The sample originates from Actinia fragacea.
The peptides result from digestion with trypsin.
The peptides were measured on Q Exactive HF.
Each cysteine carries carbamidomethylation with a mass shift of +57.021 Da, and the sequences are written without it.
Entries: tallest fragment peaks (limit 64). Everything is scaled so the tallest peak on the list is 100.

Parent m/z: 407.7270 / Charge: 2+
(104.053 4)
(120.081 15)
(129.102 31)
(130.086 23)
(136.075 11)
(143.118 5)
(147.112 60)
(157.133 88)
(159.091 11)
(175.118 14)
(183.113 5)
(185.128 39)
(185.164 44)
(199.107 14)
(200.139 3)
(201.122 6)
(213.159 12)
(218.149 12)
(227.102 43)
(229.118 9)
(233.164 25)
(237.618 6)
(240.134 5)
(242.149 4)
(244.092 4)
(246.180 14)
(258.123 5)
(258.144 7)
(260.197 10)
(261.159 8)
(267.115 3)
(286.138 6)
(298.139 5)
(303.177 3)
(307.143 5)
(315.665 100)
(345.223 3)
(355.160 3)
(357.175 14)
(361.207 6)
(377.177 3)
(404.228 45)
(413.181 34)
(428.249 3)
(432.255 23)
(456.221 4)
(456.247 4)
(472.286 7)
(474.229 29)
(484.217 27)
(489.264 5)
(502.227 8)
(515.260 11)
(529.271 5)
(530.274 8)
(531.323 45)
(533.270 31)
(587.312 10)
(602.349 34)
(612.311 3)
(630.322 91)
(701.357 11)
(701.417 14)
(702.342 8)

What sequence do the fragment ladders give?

The 2+ precursor ion, m/z 407.7270, has neutral mass 813.439 Da.

y ions, from the C-terminus, starting at water plus a proton (19.018):
y1 147.112: +128.094 = K
y2 218.149: +71.037 = A
y3 404.228: +186.079 = W
y4 533.270: +129.042 = E
y5 630.322: +97.052 = P
y6 701.357: +71.035 = A
Gap between the last y ion and the whole peptide (MH+): 113.09 = L/I

Calculated mass 813.438 Da; matched peptide LAPEWAK. These steps cannot tell L from I.

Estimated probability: 99%
Peaks accounted for: 147.112: y1 | 218.149: y2 | 404.228: y3 | 533.270: y4 | 630.322: y5 | 315.665: y5(2+) | 701.357: y6 | 185.128: b2 | 129.102: y1-H2O | 130.086: y1-NH3 | 200.139: y2-H2O | 201.122: y2-NH3 | 515.260: y4-H2O | 612.311: y5-H2O | 157.133: a2 | 199.107: internal-PE-CO | 227.102: internal-PE | 258.123: internal-WA | 298.139: internal-APE | 413.181: internal-PEW | 484.217: internal-APEW | 159.091: imm(W)